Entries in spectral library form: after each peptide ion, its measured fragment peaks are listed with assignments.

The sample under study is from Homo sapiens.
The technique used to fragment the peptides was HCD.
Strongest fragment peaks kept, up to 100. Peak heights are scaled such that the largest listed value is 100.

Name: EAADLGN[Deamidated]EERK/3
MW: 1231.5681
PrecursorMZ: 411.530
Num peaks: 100
86.097 57 L/I immonium
88.040 5 D immonium
101.072 2
102.056 13 a1
110.061 5
115.087 13 internal AA-CO
127.051 4
127.087 2
129.103 6 y1-H2O
130.087 4 y1-NH3
136.076 17
141.066 7
143.082 7 internal AA
147.113 2 y1
155.082 75
159.077 12 internal AD-CO
167.082 2
173.056 6 internal GN[Deamidated]
173.092 16 a2
175.119 4
183.077 26 b2-H2O
184.072 2
187.072 21 internal AD
196.108 6
201.087 4 b2
201.124 57 internal DL-CO
220.635 8
226.119 11
229.119 12 internal DL
242.138 8
254.114 7 b3-H2O
255.109 4
258.109 7 internal AAD
265.118 10
272.135 6
272.149 9 y4-H2O^2
276.213 6
276.649 7
281.153 9 y4^2
286.140 7 internal DLG
291.167 2
293.114 6
300.157 2 internal ADL
302.099 2 internal GN[Deamidated]E
303.180 6
303.215 9 y2
305.159 13
317.713 5
323.135 13
329.195 7
332.676 6
338.667 9 y5^2
340.191 4
340.524 4
341.146 5
346.540 4
358.173 2 y6-H2O^2
360.693 52
367.178 79 y6^2
369.141 20 b4-H2O
369.190 7
372.528 2
376.189 6
378.532 41
386.215 49
393.161 2
401.759 5
414.716 2 y7-H2O^2
423.720 100 y7^2
432.259 10 y3
432.732 5
438.251 3
468.257 12
472.229 15 y8-H2O^2
473.295 2
481.234 76 y8^2
483.268 5
486.225 2
490.245 4
507.747 14 y9-H2O^2
515.285 2
516.753 60 y9^2
521.745 7
525.279 11
525.764 2
532.309 4
543.289 2 y4-H2O
552.272 9 y10^2
561.300 19 y4
587.243 4
605.252 8
651.323 2
661.354 5
666.333 6
676.326 16 y5
715.337 9 y6-H2O
733.349 75 y6
745.909 2
751.370 5
846.432 7 y7
Reliability: high, 99%

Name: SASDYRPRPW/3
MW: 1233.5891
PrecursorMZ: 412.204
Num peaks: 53
120.082 1
129.103 4
131.082 43 a2
136.076 10 Y immonium
157.062 2
159.077 15 b2
159.092 1 W immonium
175.120 2
203.067 1 internal SD
223.978 1
241.988 3
250.989 24
251.103 2
254.161 2 internal RP
287.167 2
302.151 9 y2
303.148 4
320.173 2 internal YR
327.079 2
343.127 1 b4-H2O
344.700 14
356.207 1 y5^2
359.242 4
369.125 2
369.226 1
388.197 2
406.202 2 prec-H2O^3
409.221 2
429.226 3 y6-NH3^2
437.740 100 y6^2
445.729 10
458.310 2
480.259 2
481.248 4
486.241 2
495.253 4 y7^2
512.315 1
522.231 3 internal SDYR
530.256 2 y8-NH3^2
537.280 6
538.769 59 y8^2
543.761 2
555.306 15 y4
560.825 1
565.284 5 y9-H2O^2
569.833 1
574.288 28 y9^2
586.359 1
694.382 3 y5-NH3
747.482 2
758.358 2
857.443 3 y6-NH3
972.466 2 y7-NH3
Reliability: high, 99%

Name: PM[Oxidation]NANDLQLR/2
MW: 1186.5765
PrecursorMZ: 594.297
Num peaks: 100
120.081 2
129.103 22
130.087 15
136.076 10
143.045 2
143.082 2
147.113 14
153.103 27
155.082 3
158.093 3 y1-NH3
173.093 7
175.120 21 y1
181.098 21 b2-CH4SO
184.073 3
185.057 24
186.088 4
187.109 3
195.041 13
196.145 2
198.088 2
200.140 3
201.087 5
202.084 2
204.135 8
212.068 12
213.051 15
217.102 3 a2
218.150 9
230.078 21
242.150 3
245.096 41 b2
251.152 2
262.086 3
271.177 3 y2-NH3
279.145 2
281.089 4
282.073 4
285.011 12
288.204 12 y2
289.187 15
295.141 13 b3-CH4SO
297.158 4
299.064 3
299.099 3
329.146 5
333.123 4 internal M[Oxidation]NA
337.114 3
352.133 10
355.074 14
355.126 9
356.072 15
357.071 4
359.139 13 b3
365.110 9
366.177 3 b4-CH4SO
378.153 3
382.135 3
383.120 5
399.236 3 y3-NH3
407.174 2
416.265 17 y3
420.229 15
423.173 3
484.785 10
493.296 3
494.205 3
529.349 65 y4
544.222 3 b5
562.296 24 prec-CH4SO^2
578.221 3
583.298 3
584.824 3
631.369 3
640.317 40
644.374 22 y5
659.248 4 b6
708.397 4
716.222 2
725.440 3
741.395 5 y6-NH3
743.443 2
744.449 4
758.419 46 y6
760.408 9
771.356 28
829.459 36 y7
857.535 3
872.404 8
890.439 5
891.456 3
926.472 16 y8-NH3
943.500 100 y8
945.486 5
959.432 13
982.545 9
985.590 8
1009.510 4
1026.539 29 y9-CH4SO
1037.498 11
1090.536 11 y9
Reliability: high, 99%